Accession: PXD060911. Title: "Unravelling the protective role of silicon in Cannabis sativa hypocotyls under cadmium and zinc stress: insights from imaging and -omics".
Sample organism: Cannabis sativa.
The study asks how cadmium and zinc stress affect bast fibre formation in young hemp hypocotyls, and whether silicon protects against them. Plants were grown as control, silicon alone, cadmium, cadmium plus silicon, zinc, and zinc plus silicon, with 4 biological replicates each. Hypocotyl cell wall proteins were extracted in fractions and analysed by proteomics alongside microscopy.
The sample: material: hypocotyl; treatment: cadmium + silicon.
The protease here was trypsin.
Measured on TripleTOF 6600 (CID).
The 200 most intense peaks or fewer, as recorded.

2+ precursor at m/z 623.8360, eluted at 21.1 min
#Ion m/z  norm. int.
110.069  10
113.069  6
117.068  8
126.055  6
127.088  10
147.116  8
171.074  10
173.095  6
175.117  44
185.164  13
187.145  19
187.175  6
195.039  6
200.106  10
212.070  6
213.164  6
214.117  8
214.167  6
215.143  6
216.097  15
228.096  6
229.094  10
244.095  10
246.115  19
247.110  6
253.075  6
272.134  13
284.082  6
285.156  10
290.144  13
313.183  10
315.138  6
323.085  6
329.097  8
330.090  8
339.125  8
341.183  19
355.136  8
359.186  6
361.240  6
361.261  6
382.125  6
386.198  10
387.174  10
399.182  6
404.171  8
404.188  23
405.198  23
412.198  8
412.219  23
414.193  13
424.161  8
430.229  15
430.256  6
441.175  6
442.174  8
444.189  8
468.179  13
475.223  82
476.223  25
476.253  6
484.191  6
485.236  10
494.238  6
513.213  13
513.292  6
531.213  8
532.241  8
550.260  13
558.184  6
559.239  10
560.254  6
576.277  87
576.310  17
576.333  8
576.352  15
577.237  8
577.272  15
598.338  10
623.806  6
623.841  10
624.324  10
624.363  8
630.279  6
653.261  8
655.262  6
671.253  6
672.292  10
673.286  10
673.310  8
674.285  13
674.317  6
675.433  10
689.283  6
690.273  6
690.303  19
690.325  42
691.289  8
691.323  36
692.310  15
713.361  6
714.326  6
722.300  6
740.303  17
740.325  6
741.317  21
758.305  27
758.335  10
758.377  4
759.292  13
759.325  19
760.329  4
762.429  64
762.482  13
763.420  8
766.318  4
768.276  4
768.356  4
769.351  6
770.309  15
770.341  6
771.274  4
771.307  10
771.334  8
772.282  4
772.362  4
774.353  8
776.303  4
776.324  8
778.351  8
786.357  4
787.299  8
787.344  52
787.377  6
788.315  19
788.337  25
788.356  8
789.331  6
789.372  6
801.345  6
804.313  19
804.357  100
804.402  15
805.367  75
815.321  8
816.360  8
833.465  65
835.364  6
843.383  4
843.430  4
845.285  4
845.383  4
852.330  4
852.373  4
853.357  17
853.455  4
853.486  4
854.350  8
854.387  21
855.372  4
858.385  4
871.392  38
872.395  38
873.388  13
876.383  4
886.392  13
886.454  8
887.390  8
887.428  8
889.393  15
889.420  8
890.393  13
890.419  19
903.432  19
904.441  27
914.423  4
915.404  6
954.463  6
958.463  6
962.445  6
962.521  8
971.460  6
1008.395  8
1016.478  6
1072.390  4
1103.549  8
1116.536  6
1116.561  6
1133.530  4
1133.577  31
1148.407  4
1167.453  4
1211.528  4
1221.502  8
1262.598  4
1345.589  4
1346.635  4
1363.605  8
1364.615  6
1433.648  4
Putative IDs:
  LGNEASVSQTIK 90%
Formula: C52H91N15O20
Bond coverage: 7 of 11
Measured neutral mass: 1245.657 Da
Assigned peaks: b3 285.156; y3 361.240; b4 414.193; b5 485.236; y5 576.333; b8 758.377; y7 762.429; y8 833.465; y9 962.521; y11-NH3 1116.561; y11 1133.577